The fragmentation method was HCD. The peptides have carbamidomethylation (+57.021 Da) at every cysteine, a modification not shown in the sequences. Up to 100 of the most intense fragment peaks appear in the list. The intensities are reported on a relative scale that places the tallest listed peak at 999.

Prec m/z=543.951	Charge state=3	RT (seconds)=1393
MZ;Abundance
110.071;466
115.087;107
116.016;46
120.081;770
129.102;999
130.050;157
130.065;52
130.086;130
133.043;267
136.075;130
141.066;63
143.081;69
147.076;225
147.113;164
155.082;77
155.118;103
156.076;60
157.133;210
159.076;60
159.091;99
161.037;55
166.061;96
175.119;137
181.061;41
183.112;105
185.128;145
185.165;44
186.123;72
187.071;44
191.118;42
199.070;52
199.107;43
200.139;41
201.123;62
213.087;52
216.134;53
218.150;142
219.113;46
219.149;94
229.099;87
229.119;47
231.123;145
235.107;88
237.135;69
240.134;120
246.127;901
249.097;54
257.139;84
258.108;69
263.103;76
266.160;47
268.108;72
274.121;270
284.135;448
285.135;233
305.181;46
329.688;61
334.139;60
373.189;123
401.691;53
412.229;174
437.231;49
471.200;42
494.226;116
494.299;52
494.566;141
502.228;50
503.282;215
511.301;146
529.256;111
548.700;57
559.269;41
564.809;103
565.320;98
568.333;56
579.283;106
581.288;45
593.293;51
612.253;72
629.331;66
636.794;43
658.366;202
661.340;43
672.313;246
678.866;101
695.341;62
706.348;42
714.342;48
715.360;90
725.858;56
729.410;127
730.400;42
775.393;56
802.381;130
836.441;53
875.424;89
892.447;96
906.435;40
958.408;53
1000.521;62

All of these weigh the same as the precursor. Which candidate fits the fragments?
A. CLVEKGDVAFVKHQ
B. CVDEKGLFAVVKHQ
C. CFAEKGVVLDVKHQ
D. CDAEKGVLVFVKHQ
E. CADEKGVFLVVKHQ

Chosen: A (CLVEKGDVAFVKHQ). Matching the b and y ions to the spectrum gives 16 for A, 6 for B, 4 for C, 6 for D and 4 for E.

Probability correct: 99%
Assigned peaks: 246.13 (a2), 120.08 (imm. F), 110.07 (imm. H), 284.14 (y2), 274.12 (b2), 133.04 (a1), 147.08 (y1), 658.37 (y5), 412.23 (y3), 130.05 (y1-NH3), 511.30 (y4), 802.38 (b7), 729.41 (y6), 373.19 (b3), 564.81 (y10^2), 678.87 (y12^2), 186.12 (int KG), 629.33 (y11^2), 1000.52 (y9), 201.12 (int VE-CO), 329.69 (y5^2), 401.69 (b7^2), 502.23 (b4), 229.12 (int VE), 266.16 (int KH), 219.11 (int AF), 191.12 (int AF-CO)